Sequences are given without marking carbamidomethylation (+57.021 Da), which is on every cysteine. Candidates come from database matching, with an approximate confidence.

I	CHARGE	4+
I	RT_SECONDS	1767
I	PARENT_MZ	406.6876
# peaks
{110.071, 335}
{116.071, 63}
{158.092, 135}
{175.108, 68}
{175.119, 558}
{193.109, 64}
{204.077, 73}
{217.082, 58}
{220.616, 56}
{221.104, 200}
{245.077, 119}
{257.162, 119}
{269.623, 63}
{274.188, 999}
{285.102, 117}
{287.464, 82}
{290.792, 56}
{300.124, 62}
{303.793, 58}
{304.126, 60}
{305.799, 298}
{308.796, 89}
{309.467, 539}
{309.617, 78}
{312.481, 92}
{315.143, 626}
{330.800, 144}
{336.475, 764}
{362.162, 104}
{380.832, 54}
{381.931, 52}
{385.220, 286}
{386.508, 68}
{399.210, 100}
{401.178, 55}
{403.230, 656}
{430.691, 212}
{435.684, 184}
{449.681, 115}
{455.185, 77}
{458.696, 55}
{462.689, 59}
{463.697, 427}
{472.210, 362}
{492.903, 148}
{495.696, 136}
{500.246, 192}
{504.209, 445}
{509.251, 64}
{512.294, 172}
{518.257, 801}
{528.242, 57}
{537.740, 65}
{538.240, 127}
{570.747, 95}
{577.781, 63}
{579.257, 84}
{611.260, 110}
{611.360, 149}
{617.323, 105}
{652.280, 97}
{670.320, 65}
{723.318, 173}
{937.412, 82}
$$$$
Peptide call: M(ox)HANHREDVDEVR - 99%
Precursor mass error: -0.4 ppm
Intensity explained: 56%
Protein: Elongation factor G (fusA, A0A857DG05)
Residues: 357-369
Organism: Dehalobacter restrictus
Measured neutral mass: 1622.721 Da
Order not fixed by the main ion series: A3-N4, R6-D8
Ions assigned: 110.071 imm H, 158.092 y1-NH3+, 175.119 y1+, 217.082 ED-CO internal, 221.104 b2-CH4SO+, 245.077 ED internal, 257.162 y2-NH3+, 274.188 y2+, 285.102 b2+, 304.126 b5++, 336.475 b8+++, 385.220 y3-H2O+, 401.178 RED internal, 403.230 y3+, 492.903 y12+++, 495.696 b8-NH3++, 500.246 y4-H2O+, 504.209 b8++, 509.251 y8++, 518.257 y4+, 538.240 HRED internal, 577.781 y9++, 611.260 b10++, 617.323 y5+, 670.320 y11++

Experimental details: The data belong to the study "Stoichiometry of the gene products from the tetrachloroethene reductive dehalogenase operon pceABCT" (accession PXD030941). The analysed material came from Dehalobacter restrictus. Peptides were generated by digestion with trypsin. MS/MS on Orbitrap Exploris 480, fragmentation by HCD.